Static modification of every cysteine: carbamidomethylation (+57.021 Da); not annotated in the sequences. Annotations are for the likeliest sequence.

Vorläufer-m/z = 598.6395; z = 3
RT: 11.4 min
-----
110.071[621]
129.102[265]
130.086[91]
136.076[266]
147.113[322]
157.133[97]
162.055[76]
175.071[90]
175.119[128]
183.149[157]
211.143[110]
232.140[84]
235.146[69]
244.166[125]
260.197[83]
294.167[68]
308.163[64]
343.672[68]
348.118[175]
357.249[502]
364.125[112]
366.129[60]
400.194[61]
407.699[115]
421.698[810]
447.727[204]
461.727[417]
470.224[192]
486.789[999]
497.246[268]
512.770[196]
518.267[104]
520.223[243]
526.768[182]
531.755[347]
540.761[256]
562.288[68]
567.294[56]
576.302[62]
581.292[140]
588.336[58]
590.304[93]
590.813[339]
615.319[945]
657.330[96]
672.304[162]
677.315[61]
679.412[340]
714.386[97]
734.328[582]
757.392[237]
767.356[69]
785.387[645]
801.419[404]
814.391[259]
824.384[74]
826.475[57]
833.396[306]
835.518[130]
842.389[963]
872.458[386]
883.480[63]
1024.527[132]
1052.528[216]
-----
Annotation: 175.119 -> y1, 232.140 -> y2, 518.267 -> y5, 615.319 -> y6, 308.163 -> y6^2, 714.386 -> y7, 801.419 -> y8, 872.458 -> y9, 400.194 -> b3, 672.304 -> b6, 785.387 -> b7, 461.727 -> b8^2, 497.246 -> b9^2, 540.761 -> b10^2, 531.755 -> b10-H2O^2, 581.292 -> b11-H2O^2, 757.392 -> a7, 110.071 -> H immonium
Peptide: RQDQGSLHASVPSAQGR (99%)
Mods: none; Monoisotopic mass: 1792.8929 Da; Precursor error: +2.1 ppm; Explained intensity: 36%; Cleavages seen: 10 of 16; Source protein: Cornulin (CRNN, A0A3Q1M0A1); Stretches of unproven order: R1-D3, Q4-S6, S13-Q15

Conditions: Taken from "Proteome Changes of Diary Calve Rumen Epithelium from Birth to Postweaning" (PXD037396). The biological material was derived from Bos taurus. Recorded for this sample: strain: Holstein; material: rumen epithelium. The peptides come from proteins digested with trypsin. Instrument and fragmentation method: Q Exactive HF, HCD.